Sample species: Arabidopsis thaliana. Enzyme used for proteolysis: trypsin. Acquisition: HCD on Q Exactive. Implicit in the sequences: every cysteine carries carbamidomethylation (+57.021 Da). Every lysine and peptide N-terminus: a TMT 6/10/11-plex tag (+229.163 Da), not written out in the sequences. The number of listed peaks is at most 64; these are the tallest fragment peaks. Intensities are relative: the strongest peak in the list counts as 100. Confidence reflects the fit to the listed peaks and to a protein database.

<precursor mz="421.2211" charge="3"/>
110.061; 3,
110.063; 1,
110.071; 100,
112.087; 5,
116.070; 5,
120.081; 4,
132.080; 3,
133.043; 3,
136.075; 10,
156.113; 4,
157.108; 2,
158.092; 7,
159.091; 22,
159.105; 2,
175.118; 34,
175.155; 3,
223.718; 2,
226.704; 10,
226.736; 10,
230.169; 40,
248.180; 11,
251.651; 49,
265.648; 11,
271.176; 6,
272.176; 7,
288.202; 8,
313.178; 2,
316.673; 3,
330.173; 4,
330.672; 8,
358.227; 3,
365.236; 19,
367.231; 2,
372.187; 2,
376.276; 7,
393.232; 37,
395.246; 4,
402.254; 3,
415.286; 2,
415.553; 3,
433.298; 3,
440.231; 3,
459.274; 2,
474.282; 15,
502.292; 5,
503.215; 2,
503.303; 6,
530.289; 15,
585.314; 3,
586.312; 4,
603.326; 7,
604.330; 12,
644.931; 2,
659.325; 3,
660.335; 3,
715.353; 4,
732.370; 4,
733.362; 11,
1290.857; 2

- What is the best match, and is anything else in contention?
  YHEEWIR (0.99)

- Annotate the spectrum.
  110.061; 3 unknown,
110.063; 1 unknown,
110.071; 100 imm H,
112.087; 5 imm R-NH3,
116.070; 5 unknown,
120.081; 4 unknown,
132.080; 3 unknown,
133.043; 3 unknown,
136.075; 10 imm Y,
156.113; 4 unknown,
157.108; 2 y1-H2O+,
158.092; 7 y1-NH3+,
159.091; 22 imm W,
159.105; 2 unknown,
175.118; 34 y1+,
175.155; 3 unknown,
223.718; 2 unknown,
226.704; 10 unknown,
226.736; 10 unknown,
230.169; 40 tag ion,
248.180; 11 unknown,
251.651; 49 unknown,
265.648; 11 b2++,
271.176; 6 y2-NH3+,
272.176; 7 unknown,
288.202; 8 y2+,
313.178; 2 unknown,
316.673; 3 unknown,
330.173; 4 b3++,
330.672; 8 unknown,
358.227; 3 unknown,
365.236; 19 a1+,
367.231; 2 unknown,
372.187; 2 unknown,
376.276; 7 unknown,
393.232; 37 b1+,
395.246; 4 unknown,
402.254; 3 unknown,
415.286; 2 unknown,
415.553; 3 unknown,
433.298; 3 unknown,
440.231; 3 unknown,
459.274; 2 unknown,
474.282; 15 y3+,
502.292; 5 a2+,
503.215; 2 unknown,
503.303; 6 unknown,
530.289; 15 b2+,
585.314; 3 y4-H2O+,
586.312; 4 unknown,
603.326; 7 y4+,
604.330; 12 unknown,
644.931; 2 unknown,
659.325; 3 b3+,
660.335; 3 unknown,
715.353; 4 unknown,
732.370; 4 y5+,
733.362; 11 unknown,
1290.857; 2 unknown

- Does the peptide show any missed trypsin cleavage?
  No site was missed.